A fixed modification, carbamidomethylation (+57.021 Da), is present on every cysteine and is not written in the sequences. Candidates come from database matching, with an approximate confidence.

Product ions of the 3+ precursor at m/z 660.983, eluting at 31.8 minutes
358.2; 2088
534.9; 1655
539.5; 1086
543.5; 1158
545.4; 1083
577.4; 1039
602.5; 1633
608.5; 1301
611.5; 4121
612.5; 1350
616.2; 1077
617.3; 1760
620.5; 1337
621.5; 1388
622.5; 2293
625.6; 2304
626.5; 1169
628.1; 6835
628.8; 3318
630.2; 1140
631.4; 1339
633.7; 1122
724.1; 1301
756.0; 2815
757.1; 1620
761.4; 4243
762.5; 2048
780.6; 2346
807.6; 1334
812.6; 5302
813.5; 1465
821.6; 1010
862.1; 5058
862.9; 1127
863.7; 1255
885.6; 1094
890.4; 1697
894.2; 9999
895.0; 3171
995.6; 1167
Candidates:
1. GHYLNATAGTCE(+14.02)EM(+15.99)IKR [speculative]
2. GHYLNATAGTCEE(+14.02)M(+15.99)IKR [speculative]
3. GHYLNATAGTCEEM(+15.99)IK(+14.02)R [speculative]
4. GHYLNATAGTCEEM(+15.99)LK(+14.02)R [speculative]
What each peak is for the leading candidate: y7 at 995.6, y9++ at 577.4, y13++ at 756.0, y14++ at 812.6, y15++ at 894.2, b3 at 358.2

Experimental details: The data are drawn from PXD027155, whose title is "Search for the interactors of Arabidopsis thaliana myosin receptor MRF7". Source species: Arabidopsis thaliana. The sample: strain: Col-0; material: whole seedlings; genotype: overexpression of GFP-ΔMRF7 (lacking DUF593); treatment: GFP-Trap pull-down; time: 2 weeks; medium: half-strength MS agar; extract: GFP-Trap co-immunoprecipitate, in-gel trypsin digest. Protease used: trypsin. Fragmentation: CID; instrument: LTQ Orbitrap Velos. Fragment tolerance: 0.5 m/z.